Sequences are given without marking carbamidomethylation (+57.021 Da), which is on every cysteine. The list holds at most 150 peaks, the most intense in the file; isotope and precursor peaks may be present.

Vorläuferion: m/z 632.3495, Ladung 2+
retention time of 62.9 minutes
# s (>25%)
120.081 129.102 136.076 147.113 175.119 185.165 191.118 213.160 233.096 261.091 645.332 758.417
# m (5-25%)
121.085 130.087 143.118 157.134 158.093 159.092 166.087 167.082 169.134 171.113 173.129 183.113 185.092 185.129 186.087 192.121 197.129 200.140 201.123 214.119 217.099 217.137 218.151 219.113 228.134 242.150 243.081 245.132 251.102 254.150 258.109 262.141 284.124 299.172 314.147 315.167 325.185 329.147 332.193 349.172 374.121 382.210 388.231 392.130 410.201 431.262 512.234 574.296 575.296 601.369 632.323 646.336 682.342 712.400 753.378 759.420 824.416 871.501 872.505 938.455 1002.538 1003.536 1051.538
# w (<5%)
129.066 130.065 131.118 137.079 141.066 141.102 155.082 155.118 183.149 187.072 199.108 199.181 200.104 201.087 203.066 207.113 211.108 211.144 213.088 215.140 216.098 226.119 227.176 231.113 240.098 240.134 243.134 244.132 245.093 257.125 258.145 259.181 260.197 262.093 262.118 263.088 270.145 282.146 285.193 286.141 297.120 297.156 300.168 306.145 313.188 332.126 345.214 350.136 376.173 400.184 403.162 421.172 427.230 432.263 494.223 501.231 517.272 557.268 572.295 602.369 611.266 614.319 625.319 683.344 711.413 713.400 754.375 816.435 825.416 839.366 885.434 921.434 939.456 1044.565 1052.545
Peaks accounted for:
129.10	y1-H2O
130.09	y1-NH3
136.08	immonium Y
137.08	immonium Y 13C
147.11	y1
185.17	a2
200.10	int. AAG
213.16	b2
242.15	int. AGL
244.13	y2-H2O
257.13	int. NAA
262.14	y2
299.17	int. INA
313.19	int. AAGL
314.15	int. NAAG
349.17	y3
494.22	y4-H2O
512.23	y4
517.27	y10-H2O++
625.32	y5
682.34	y6
683.34	y6 13C
753.38	y7
754.38	y7 13C
824.42	y8
825.42	y8 13C
921.43	y9-NH3
938.46	y9
939.46	y9 13C
1051.54	y10
1052.55	y10 13C
Possible identities:
1. LVINAAGLYSDK, probability 0.99
Modifications: none; Elemental formula: C57H94N14O18; Calculated monoisotopic mass: 1262.6871 Da; Error: -2.1 ppm; Backbone bonds with an ion: 10 of 11; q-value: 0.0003; Source protein: Oxidoreductase, FAD-dependent (TDE_2643, Q73JD2); Protein positions: 200-211; Neutral mass: 1262.684 Da; Stretches of unproven order: L1-V2

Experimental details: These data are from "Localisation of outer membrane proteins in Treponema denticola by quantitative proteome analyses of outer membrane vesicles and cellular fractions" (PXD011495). The sample comes from Treponema denticola ATCC 35405. Experimental condition: strain: ATCC 35405. Enzymatic digestion was performed using trypsin. Mass spectrometer Q Exactive, fragmentation HCD.